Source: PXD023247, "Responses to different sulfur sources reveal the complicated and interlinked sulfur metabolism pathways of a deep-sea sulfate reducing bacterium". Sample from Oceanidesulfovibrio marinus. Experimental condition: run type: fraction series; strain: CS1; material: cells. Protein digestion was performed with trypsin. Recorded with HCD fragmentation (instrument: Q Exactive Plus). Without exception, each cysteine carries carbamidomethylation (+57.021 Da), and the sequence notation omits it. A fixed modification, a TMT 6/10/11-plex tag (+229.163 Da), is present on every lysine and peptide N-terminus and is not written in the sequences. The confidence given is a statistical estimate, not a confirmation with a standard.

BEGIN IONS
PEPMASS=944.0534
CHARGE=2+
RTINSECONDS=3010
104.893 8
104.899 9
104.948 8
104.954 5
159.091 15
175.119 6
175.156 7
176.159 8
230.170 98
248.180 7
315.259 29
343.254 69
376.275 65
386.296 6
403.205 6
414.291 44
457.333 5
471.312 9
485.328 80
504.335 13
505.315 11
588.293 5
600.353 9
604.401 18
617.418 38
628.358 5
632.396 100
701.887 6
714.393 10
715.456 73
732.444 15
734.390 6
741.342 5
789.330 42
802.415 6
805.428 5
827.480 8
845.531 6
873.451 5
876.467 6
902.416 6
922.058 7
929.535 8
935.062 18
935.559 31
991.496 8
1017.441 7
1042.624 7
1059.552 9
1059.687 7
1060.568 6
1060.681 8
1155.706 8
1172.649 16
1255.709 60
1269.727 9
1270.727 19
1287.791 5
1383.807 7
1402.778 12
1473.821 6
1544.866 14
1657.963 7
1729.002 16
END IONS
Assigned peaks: 376.275 is y1, 505.315 is y2, 715.456 is y4, 1255.709 is y9, 628.358 is y9(2+), 1402.778 is y10, 701.887 is y10(2+), 1473.821 is y11, 343.254 is b1, 414.291 is b2, 485.328 is b3, 632.396 is b4, 1172.649 is b9, 315.259 is a1, 386.296 is a2, 457.333 is a3, 604.401 is a4, 230.170 is cleaved tag
Proposed peptides: {"IAAFPTDNLPLEK": 0.99}
Mods: only the fixed ones; Formula: C82[13C]8H145N17[15N]2O24; Calculated monoisotopic mass: 1886.0919 Da; Mass error: +0.2 ppm; Matched intensity: 60%; Cleavages seen: 7 of 12; Measured neutral mass: 1886.092 Da; Order not fixed by the main ion series: P5-L9, P10-L11